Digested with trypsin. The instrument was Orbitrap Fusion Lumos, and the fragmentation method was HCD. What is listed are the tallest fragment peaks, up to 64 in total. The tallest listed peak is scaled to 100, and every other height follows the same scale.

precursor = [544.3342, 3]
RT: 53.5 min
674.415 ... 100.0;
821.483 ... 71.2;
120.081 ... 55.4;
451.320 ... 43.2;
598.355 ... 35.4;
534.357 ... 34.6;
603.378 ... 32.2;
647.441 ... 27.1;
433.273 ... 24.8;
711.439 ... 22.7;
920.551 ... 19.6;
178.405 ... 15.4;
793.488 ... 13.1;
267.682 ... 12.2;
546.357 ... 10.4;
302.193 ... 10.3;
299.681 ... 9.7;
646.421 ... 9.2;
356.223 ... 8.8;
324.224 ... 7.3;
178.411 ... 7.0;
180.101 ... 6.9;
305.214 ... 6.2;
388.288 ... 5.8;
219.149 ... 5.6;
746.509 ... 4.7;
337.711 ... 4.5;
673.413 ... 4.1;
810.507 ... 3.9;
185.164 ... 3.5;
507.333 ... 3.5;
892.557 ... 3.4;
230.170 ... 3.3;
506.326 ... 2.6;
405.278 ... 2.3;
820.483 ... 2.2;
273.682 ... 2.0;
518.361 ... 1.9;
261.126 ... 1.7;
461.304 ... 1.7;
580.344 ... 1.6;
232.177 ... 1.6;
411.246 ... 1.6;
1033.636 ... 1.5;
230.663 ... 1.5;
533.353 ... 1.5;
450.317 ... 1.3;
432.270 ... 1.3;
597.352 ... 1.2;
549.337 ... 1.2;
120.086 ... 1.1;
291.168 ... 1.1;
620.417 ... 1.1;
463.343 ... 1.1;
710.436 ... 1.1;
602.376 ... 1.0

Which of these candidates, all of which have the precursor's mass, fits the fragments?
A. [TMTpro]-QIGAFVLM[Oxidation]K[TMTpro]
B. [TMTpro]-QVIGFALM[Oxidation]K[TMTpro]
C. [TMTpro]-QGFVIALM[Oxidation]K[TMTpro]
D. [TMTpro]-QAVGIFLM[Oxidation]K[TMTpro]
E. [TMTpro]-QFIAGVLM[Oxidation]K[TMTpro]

Option A.

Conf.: almost certain, 99%
Peak labels: 120.08 is imm(F), 261.13 is LM[Oxidation] internal, 267.68 is y2-CH4SO 2+, 291.17 is y2-NH3 2+, 299.68 is y2 2+, 305.21 is intact tag, 324.22 is y3-CH4SO 2+, 356.22 is y3 2+, 405.28 is a1, 433.27 is b1, 451.32 is y1, 518.36 is a2, 534.36 is y2-CH4SO, 546.36 is b2, 580.34 is y2-H2O, 598.36 is y2, 603.38 is b3, 646.42 is a4, 647.44 is y3-CH4SO, 674.42 is b4, 711.44 is y3, 746.51 is y4-CH4SO, 793.49 is y4-NH3, 810.51 is y4, 821.48 is b5, 892.56 is a6, 920.55 is b6, 1033.64 is b7